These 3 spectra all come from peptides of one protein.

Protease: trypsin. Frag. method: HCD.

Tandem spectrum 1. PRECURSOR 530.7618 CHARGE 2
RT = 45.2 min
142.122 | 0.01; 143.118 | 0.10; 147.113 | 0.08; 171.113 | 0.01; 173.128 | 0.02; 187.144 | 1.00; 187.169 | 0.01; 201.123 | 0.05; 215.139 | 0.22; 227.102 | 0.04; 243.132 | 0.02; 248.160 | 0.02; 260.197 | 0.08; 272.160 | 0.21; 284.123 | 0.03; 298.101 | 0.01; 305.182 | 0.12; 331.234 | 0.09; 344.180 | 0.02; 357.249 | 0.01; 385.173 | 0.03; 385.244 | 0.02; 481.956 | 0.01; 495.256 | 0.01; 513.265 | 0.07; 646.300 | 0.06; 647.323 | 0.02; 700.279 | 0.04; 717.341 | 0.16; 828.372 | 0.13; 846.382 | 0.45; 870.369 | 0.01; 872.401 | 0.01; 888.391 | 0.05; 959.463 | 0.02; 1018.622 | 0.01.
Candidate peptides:
1. TLEADPEGTK (confidence 99%)
Peak annotations: y1 at 147.113; a2 at 187.144; b2 at 215.139; internal PE at 227.102; internal LE at 243.132; y2 at 248.160; internal ADP at 284.123; y3 at 305.182; b3 at 344.180; internal PEGT at 385.173; y5-H2O at 513.265; y6 at 646.300; y7 at 717.341; y8-H2O at 828.372; y8 at 846.382; y9 at 959.463

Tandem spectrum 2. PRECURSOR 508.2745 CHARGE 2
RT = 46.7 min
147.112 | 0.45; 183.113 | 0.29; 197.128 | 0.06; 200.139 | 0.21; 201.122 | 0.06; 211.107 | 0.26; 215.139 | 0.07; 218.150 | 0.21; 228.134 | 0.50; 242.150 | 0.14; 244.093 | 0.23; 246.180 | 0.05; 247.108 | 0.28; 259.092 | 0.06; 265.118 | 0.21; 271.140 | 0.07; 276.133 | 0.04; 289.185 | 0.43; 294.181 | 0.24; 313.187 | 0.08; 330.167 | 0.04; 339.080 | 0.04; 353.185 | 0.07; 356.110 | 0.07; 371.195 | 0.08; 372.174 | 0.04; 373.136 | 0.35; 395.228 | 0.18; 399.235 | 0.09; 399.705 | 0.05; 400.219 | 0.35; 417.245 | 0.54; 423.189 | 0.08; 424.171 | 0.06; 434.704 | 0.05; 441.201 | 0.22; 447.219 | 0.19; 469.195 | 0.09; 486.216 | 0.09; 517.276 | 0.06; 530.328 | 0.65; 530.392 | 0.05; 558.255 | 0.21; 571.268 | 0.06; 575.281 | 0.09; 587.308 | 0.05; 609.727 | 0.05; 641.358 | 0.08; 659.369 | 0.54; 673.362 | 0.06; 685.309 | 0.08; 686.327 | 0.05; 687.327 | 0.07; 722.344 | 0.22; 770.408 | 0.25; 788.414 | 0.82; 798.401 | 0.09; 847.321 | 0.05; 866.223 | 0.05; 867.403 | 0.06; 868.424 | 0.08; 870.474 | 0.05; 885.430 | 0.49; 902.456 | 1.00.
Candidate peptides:
1. INEEIQAAK (confidence 99%)
Peak annotations: y1 at 147.112; a2 at 200.139; y2-NH3 at 201.122; b2-NH3 at 211.107; y2 at 218.150; b2 at 228.134; internal IQ at 242.150; internal NE at 244.093; internal EE at 259.092; internal QAA at 271.140; y3 at 289.185; internal IQA at 313.187; internal EIQ at 371.195; internal EEI at 372.174; internal NEE at 373.136; y4-H2O at 399.235; y4-NH3 at 400.219; y4 at 417.245; b4-NH3 at 469.195; b4 at 486.216; y5 at 530.328; y6-H2O at 641.358; y6 at 659.369; y7-H2O at 770.408; y7 at 788.414; b7 at 798.401; y8-NH3 at 885.430; y8 at 902.456

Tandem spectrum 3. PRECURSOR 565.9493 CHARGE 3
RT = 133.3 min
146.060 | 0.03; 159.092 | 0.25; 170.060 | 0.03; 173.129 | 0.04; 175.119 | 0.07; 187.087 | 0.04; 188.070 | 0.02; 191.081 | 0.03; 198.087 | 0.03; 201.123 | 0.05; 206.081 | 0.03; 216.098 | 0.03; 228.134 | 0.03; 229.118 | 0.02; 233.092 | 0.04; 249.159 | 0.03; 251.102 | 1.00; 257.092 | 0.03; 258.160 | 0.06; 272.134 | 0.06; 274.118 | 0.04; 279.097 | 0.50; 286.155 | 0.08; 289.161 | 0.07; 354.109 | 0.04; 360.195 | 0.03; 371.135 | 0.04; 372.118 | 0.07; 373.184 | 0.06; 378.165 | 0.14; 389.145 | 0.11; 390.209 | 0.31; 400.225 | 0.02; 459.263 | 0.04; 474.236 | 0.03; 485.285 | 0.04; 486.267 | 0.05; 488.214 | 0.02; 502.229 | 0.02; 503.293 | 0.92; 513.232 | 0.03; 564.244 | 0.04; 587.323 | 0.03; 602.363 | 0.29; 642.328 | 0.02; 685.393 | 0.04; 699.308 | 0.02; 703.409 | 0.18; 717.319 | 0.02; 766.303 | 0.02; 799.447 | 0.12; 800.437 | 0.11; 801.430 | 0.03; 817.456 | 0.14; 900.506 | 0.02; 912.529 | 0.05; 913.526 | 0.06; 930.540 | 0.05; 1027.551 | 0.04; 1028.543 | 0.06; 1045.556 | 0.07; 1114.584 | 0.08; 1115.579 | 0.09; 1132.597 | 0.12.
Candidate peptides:
1. DYVWSDLNTVLTNR (confidence 99%)
Peak annotations: imm(W) at 159.092; internal TV-CO at 173.129; y1 at 175.119; internal NT-H2O at 198.087; internal TV at 201.123; internal NT at 216.098; internal LN at 228.134; internal DL at 229.118; a2 at 251.102; internal VW-CO at 258.160; y2-NH3 at 272.134; internal WS at 274.118; b2 at 279.097; internal VW at 286.155; y2 at 289.161; internal WSD-H2O at 371.135; y3-NH3 at 373.184; b3 at 378.165; internal WSD at 389.145; y3 at 390.209; y7-H2O^2 at 400.225; y4-H2O at 485.285; y4-NH3 at 486.267; internal VWSD at 488.214; internal WSDL at 502.229; y4 at 503.293; b4 at 564.244; y5 at 602.363; y6-H2O at 685.393; y6 at 703.409; b6 at 766.303; y7-H2O at 799.447; y7 at 817.456; y8-H2O at 912.529; y8 at 930.540; y9-H2O at 1027.551; y9-NH3 at 1028.543; y9 at 1045.556; y10-H2O at 1114.584; y10-NH3 at 1115.579; y10 at 1132.597

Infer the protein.
Methionine--tRNA ligase (metG, Q6MMA3, Bdellovibrio bacteriovorus).

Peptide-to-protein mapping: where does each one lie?
TLEADPEGTK (461-470), DYVWSDLNTVLTNR (506-519), INEEIQAAK (546-554).

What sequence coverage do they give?
They cover 5% of the protein, 33 of its 687 residues.